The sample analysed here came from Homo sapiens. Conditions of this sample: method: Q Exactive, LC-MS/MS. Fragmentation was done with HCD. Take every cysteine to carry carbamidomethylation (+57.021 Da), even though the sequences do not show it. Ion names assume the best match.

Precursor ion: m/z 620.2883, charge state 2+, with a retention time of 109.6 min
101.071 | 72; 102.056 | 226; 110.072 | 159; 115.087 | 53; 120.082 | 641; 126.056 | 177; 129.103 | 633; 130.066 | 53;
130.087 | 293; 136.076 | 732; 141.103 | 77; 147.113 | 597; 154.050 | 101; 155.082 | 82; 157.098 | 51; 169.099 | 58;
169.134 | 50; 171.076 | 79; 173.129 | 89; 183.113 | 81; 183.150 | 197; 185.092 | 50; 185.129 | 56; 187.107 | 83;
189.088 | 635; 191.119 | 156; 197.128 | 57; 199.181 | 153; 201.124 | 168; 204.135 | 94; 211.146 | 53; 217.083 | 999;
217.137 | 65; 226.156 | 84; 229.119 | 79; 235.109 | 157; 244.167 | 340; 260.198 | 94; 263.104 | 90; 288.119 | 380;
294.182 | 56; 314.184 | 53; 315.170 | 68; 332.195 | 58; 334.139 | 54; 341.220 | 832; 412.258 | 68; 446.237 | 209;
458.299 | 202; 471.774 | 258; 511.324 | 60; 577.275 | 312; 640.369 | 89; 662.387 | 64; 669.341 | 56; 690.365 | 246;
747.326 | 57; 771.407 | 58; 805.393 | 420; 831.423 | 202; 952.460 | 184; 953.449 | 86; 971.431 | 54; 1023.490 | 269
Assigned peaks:
- y1 +K, 147.11
- y2 +G, 204.14
- y3 +Q, 332.20
- y4 +N, 446.24
- y5 +M, 577.28
- y6 +L, 690.37
- y7 +D, 805.39
- y8 +F, 952.46
- y9 +A, 1023.49
- b2 +SE, 217.08
- b3 +A, 288.12
- y1-H2O, 129.10
- y1-NH3, 130.09
- y2-NH3, 187.11
- y3-H2O, 314.18
- y3-NH3, 315.17
- a2, 189.09
- int(DL-CO), 201.12
- int(DL), 229.12
- int(FD-CO), 235.11
- int(FD), 263.10
- int(AFD), 334.14
- Q immonium, 101.07
- E immonium, 102.06
- F immonium, 120.08
Proposed peptides:
1. SEAFDLMNQGK (99%)
Formula: C52H82N14O19S
Calculated mass: 1238.5601 Da
Cleavages seen: 9 of 10
Protein: All-trans-retinol dehydrogenase [NAD(+)] ADH4 (ADH4, P08319)
Position in protein: 362-372
Taxon: Homo sapiens
Neutral mass: 1238.562 Da
Order not shown by the fragments: S1-E2